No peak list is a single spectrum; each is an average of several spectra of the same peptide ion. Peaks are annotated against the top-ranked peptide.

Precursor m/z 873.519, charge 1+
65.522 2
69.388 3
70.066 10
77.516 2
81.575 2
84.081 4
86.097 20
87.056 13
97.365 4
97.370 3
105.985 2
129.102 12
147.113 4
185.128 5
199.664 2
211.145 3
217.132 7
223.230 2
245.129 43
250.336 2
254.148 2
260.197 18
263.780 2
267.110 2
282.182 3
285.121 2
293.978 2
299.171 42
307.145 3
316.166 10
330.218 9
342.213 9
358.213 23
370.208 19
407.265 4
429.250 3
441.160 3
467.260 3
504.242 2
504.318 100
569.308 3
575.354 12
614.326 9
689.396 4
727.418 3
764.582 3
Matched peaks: 147.113 = y1 +K | 260.197 = y2 +I | 407.265 = y3 +F | 504.318 = y4 +P | 575.354 = y5 +A | 689.396 = y6 +N | 185.128 = b2 +LA | 299.171 = b3 +N | 370.208 = b4 +A | 467.260 = b5 +P | 614.326 = b6 +F | 727.418 = b7 +I | 129.102 = y1-H2O | 342.213 = a4 | 217.132 = internal PF-CO | 245.129 = internal PF | 316.166 = internal APF | 358.213 = internal PFI | 429.250 = internal APFI | 70.066 = P immonium | 84.081 = K-NH3 immonium | 86.097 = L/I immonium | 87.056 = N immonium
Possible peptides: {"LANAPFIK": 0.99}
Mods: none | Chemical formula: C42H68N10O10 | Calculated mass: 872.5120 Da | Residues whose order the peaks leave open: L1-A2

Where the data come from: The sample was obtained from Escherichia coli. Precursor fragmentation: HCD.